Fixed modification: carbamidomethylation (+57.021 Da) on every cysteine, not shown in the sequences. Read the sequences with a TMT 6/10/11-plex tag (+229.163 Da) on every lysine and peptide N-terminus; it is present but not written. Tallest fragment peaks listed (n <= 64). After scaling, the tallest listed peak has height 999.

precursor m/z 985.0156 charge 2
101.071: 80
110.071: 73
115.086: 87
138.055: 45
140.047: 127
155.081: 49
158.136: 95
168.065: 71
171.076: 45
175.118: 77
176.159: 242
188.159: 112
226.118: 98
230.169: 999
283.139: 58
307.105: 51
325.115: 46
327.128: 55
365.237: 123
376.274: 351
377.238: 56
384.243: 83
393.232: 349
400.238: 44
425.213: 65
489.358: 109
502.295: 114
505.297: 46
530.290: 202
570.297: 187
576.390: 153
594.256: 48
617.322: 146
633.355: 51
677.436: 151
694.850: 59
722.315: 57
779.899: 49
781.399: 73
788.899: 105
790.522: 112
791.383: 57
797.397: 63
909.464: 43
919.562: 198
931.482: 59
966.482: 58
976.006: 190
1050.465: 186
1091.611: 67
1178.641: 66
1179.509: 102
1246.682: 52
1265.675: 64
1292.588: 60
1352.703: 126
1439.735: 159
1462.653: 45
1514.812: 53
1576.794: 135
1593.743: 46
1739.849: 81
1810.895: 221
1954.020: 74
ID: YHSSSSGDELTSLK
Assignment confidence: confident, 99%
Mods: only the fixed ones
Calculated monoisotopic mass: 1968.0206 Da
Bonds covered: 12 of 13
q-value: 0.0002
Observed mass: 1968.017 Da
Order taken from the database: G7-D8
Peak annotations: imm H at 110.071, tag ion at 230.169, a1 at 365.237, y1 at 376.274, b1 at 393.232, y2 at 489.358, a2 at 502.295, b2 at 530.290, y3 at 576.390, b3 at 617.322, y4 at 677.436, y13-H2O^2+ at 779.899, y13^2+ at 788.899, y5 at 790.522, b5 at 791.383, y6 at 919.562, precursor-H2O^2+ at 976.006, b8 at 1050.465, y8 at 1091.611, y9 at 1178.641, b9 at 1179.509, y10 at 1265.675, b10 at 1292.588, y11 at 1352.703, y12 at 1439.735, b12-H2O at 1462.653, y13 at 1576.794, b13 at 1593.743

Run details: Species sampled: Nematostella vectensis. Recorded for this sample: material: decellularized mesoglea (extracellular matrix). The proteins had been digested by trypsin. MS used: Q Exactive.